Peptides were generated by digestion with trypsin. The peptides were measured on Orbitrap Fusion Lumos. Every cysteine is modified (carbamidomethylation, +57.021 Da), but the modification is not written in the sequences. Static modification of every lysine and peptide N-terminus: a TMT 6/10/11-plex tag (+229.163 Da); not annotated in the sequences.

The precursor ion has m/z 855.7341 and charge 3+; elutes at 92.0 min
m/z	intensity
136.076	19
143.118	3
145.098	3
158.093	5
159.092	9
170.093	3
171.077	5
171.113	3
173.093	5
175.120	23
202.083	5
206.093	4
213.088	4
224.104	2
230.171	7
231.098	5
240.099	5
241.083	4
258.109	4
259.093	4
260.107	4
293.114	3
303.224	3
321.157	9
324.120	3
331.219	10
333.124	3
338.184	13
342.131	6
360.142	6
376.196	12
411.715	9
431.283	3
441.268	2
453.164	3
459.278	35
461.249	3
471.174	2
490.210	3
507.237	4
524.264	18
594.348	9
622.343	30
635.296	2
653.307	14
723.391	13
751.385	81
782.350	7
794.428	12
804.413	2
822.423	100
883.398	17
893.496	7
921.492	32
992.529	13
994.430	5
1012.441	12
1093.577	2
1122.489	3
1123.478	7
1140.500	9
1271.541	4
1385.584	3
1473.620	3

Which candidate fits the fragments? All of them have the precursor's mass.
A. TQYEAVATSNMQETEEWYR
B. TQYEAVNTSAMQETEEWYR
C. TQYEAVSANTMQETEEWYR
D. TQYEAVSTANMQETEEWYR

Answer: A (TQYEAVATSNMQETEEWYR). The number of matched b and y ions is 18 for A, 15 for B, 15 for C and 16 for D.

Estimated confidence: very strong, 99%
Annotation:
immonium Y 136.076
int AV-CO 143.118
int AT-CO 145.098
y1-NH3 158.093
immonium W 159.092
int AV 171.113
int AT 173.093
y1 175.120
int SN 202.083
int ET-H2O 213.088
tag ion 230.171
int ET 231.098
int QE-H2O 240.099
int EE-H2O 241.083
int QE 258.109
int EE 259.093
int MQ 260.107
int YE 293.114
a1 303.224
y2-NH3 321.157
b1 331.219
int SNM 333.124
y2 338.184
int ETE-H2O 342.131
int ETE 360.142
a2 431.283
b2-H2O 441.268
b2 459.278
y3-NH3 507.237
y3 524.264
a3 594.348
b3 622.343
y4-H2O 635.296
y4 653.307
a4 723.391
b4 751.385
y5 782.350
a5 794.428
b5-H2O 804.413
b5 822.423
y6 883.398
a6 893.496
b6 921.492
b7 992.529
y7-H2O 994.430
y7 1012.441
b8 1093.577
y8-H2O 1122.489
y8-NH3 1123.478
y8 1140.500
y9 1271.541
y10 1385.584